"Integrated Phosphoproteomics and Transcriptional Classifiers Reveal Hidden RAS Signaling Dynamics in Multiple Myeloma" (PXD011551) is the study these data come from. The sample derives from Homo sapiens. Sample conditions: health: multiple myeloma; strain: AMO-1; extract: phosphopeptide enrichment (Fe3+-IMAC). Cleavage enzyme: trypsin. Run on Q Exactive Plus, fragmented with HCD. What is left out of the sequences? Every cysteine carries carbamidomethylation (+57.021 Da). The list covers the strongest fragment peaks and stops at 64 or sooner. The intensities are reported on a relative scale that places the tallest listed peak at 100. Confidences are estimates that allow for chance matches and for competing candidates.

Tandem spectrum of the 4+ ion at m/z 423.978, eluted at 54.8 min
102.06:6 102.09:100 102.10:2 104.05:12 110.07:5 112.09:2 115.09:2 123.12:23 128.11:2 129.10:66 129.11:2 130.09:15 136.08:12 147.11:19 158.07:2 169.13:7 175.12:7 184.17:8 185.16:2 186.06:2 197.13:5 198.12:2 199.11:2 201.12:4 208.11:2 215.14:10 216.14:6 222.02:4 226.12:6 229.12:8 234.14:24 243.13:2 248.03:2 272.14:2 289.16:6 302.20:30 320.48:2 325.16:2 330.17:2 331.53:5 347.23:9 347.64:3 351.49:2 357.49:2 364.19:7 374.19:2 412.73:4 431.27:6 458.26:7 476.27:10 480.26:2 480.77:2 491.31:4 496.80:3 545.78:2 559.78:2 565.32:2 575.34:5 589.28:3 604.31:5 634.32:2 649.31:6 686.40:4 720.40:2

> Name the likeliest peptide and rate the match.
- MKNKPRS[Phospho]PVVELSK, 0.99

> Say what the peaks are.
102.06: immonium E
104.05: immonium M
112.09: immonium R-NH3
129.10: y1-H2O
130.09: y1-NH3
147.11: y1
216.14: y2-H2O
234.14: y2
243.13: b4-NH3++
330.17: internal-ELS
347.23: y3
374.19: b3
412.73: b7-H3PO4++
458.26: y4-H2O
476.27: y4
559.78: b9++
575.34: y5

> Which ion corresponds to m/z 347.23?
The ion observed at m/z 347.23 is y3. It represents the last 3 residues (LSK), charge 1+.

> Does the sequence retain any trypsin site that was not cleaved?
Missed sites: 2, after K2 and R6.

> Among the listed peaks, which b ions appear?
b3 and b9.

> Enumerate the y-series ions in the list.
y1, y2, y3, y4 and y5.